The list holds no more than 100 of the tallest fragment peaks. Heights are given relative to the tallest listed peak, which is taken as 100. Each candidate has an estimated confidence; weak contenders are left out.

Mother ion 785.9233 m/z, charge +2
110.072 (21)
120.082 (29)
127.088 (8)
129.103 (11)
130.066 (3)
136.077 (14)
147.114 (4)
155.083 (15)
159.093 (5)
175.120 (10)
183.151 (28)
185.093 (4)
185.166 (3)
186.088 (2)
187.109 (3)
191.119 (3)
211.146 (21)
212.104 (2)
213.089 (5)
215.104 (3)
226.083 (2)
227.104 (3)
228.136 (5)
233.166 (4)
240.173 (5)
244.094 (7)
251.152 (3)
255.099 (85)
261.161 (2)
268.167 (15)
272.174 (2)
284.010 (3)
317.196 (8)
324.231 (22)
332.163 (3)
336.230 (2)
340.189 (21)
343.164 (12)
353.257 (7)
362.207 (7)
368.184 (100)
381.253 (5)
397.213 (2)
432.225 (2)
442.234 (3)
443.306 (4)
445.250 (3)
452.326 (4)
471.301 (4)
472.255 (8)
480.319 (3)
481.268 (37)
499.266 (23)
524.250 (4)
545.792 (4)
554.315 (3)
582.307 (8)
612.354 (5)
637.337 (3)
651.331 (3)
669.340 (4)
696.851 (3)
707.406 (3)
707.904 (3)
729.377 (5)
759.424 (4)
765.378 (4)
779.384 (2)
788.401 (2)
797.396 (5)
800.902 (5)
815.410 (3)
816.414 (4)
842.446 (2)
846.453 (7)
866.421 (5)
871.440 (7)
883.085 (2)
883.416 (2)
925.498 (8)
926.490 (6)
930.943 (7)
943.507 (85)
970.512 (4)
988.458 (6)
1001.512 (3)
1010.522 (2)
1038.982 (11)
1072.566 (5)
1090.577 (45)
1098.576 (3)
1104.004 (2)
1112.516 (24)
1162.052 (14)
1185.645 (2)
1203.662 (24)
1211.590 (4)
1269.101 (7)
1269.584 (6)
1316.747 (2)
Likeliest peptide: [Acetyl]-DPILFPSFIHSQK
Reliability: 99%
Could also be: none close
PTMs: acetylation on the N-terminus | Calculated mass: 1569.8191 Da | Precursor mass error: +8.2 ppm | Source protein: Catalase (CAT, P04040) | Residues: 157-169 | Protein's organism: Homo sapiens | Neutral mass: 1569.832 Da
Fragment matches:
mz,ion
110.072,H immonium
120.082,F immonium
129.103,y1-H2O
147.114,y1
183.151,PI-CO internal
185.093,PS internal
211.146,PI internal
227.104,a2
233.166,LF-CO internal
251.152,IH internal
255.099,b2
261.161,LF internal
324.231,PIL internal
332.163,FPS internal
340.189,a3
362.207,y3
368.184,b3
445.250,LFPS internal
471.301,PILF internal
472.255,y8(2+)
481.268,b4
499.266,y4
545.792,y9(2+)
582.307,PSFIH internal
612.354,y5
669.340,PSFIHS internal
707.406,y12(2+)
707.904,y12(2+) 13C
759.424,y6
846.453,y7
925.498,y8-H2O
943.507,y8
1090.577,y9
1185.645,y10-H2O
1203.662,y10
1316.747,y11

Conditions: The biological material was derived from Homo sapiens. enzyme=trypsin. Fragment ions were generated by HCD.